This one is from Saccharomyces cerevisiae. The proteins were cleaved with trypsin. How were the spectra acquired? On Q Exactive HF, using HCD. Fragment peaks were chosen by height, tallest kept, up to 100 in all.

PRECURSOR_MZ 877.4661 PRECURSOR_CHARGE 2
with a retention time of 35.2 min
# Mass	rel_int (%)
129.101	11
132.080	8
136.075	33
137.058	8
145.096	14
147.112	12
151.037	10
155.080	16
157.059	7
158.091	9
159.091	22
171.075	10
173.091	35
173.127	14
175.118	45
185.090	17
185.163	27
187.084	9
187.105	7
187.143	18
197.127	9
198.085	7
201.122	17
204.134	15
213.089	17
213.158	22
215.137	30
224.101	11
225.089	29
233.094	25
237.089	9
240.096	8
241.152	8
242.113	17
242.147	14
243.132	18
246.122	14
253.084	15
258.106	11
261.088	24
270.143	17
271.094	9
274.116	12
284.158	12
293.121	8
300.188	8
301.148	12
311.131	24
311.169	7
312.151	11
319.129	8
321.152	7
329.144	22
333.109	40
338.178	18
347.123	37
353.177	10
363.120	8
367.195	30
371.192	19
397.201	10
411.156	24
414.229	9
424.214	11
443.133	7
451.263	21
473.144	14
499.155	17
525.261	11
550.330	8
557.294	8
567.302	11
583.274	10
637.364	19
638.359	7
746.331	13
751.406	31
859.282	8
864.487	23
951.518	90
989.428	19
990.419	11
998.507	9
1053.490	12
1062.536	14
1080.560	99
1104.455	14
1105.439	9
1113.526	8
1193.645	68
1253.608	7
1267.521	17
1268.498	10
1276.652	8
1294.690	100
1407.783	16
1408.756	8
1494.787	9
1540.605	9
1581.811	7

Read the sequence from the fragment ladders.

Precursor (2+) at m/z 877.4661: neutral mass 1752.918 Da.

The y ladder begins at 19.018 (water plus a proton) and is read from the C-terminus:
y1 175.118: +156.100 = R
y2 338.178: +163.060 = Y
y3 451.263: +113.085 = L/I
y4 550.330: +99.067 = V
y5 637.364: +87.034 = S
y6 751.406: +114.042 = N
y7 864.487: +113.081 = L/I
y8 951.518: +87.031 = S
y9 1080.560: +129.042 = E
y10 1193.645: +113.085 = L/I
y11 1294.690: +101.045 = T
y12 1407.783: +113.093 = L/I
The whole peptide (MH+) lies 346.14 above the last y ion, matching an unassigned stretch

What the steps support is {346.14}LTLESLNSVLYR; they leave the rest open. L stands for leucine or isoleucine, which have the same mass.

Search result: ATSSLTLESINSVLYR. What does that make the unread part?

Gap 346.14 -> ATSS (346.149)
Total: 1752.926 Da calculated, 1752.918 Da from the precursor.

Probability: 99%
Matched peaks: 136.075 Y immonium; 145.096 a2; 155.080 b2-H2O; 158.091 y1-NH3; 173.091 b2; 175.118 y1; 242.113 b3-H2O; 300.188 internal SVL; 301.148 internal NSV; 321.152 y2-NH3; 329.144 b4-H2O; 338.178 y2; 414.229 internal INSV; 451.263 y3; 550.330 y4; 637.364 y5; 751.406 y6; 864.487 y7; 951.518 y8; 1080.560 y9; 1193.645 y10; 1294.690 y11; 1407.783 y12